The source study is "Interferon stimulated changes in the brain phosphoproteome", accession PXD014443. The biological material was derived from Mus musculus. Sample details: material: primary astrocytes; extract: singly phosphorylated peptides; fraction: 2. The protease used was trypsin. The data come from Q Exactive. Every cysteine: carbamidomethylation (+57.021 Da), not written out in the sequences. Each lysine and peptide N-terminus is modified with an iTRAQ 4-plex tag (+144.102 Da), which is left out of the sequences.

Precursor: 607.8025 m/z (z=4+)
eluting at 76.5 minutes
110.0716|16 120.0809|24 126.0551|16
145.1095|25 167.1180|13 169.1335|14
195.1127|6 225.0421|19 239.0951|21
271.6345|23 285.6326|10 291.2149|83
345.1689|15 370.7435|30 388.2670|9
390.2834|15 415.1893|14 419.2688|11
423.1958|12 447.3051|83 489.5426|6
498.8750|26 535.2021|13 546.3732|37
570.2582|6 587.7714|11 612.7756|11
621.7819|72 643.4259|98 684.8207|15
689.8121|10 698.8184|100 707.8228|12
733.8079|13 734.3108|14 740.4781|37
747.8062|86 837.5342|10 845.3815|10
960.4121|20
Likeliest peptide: AHGCFQDGRS(ph)PGPPPPVGVK
Conf.: 0.99
Modified residues: phosphorylation on S10 | Monoisotopic mass: 2427.1762 Da | Precursor error: +1.9 ppm | Matched intensity: 78% | Bond coverage: 11 of 19 | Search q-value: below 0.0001 | Taxon: Mus musculus | Precursor neutral mass: 2427.181 Da | Residues the ladder does not order: A1-C4, F5-Q6, G8-G12
Ions assigned: {"b12-H3PO4++": 698.8184, "y5+": 643.4259, "b12++": 747.8062, "y3+": 447.3051, "y1+": 291.2149, "b10-H3PO4++": 621.7819, "y4+": 546.3732, "y6+": 740.4781, "y6++": 370.7435, "b12+++": 498.8750, "whole tag": 145.1095, "immonium F": 120.0809, "b7+": 960.4121, "immonium H": 110.0716, "y2+": 390.2834, "int. PP-CO": 167.1180, "b6++": 423.1958, "y7++": 419.2688, "y7+": 837.5342, "b6+": 845.3815, "b4++": 285.6326, "b4+": 570.2582, "int. PP": 195.1127}